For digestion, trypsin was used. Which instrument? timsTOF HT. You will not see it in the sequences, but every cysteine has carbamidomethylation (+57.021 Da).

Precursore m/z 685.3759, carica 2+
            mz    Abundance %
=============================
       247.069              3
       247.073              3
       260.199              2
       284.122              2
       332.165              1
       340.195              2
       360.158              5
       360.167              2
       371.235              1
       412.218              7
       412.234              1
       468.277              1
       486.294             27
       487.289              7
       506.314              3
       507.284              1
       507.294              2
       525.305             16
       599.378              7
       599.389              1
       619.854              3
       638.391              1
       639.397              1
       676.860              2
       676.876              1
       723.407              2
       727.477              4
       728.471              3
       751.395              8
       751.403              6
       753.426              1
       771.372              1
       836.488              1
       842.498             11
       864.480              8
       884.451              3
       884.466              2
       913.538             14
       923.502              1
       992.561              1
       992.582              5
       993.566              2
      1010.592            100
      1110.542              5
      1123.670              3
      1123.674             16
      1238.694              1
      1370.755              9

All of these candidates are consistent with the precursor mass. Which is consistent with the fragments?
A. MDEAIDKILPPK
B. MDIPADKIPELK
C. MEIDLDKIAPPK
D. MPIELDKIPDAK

B
Matches among the b and y ions: 4 for A, 15 for B, 2 for C and 2 for D.

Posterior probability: 0.99
Fragment assignments: b(2) (247.073) | y(2) (260.199) | int. PAD (284.122) | a(3) (332.165) | b(3) (360.158) | y(3)-18 (371.235) | int. PADK (412.218) | y(4)-18 (468.277) | y(4) (486.294) | int. PADKI (525.305) | y(5) (599.378) | y(11)^2 (619.854) | parent-17^2 (676.860) | y(6) (727.477) | b(7) (771.372) | y(7) (842.498) | b(8) (884.451) | y(8) (913.538) | y(9)-18 (992.582) | y(9)-17 (993.566) | y(9) (1010.592) | b(10) (1110.542) | y(10) (1123.670) | y(11) (1238.694)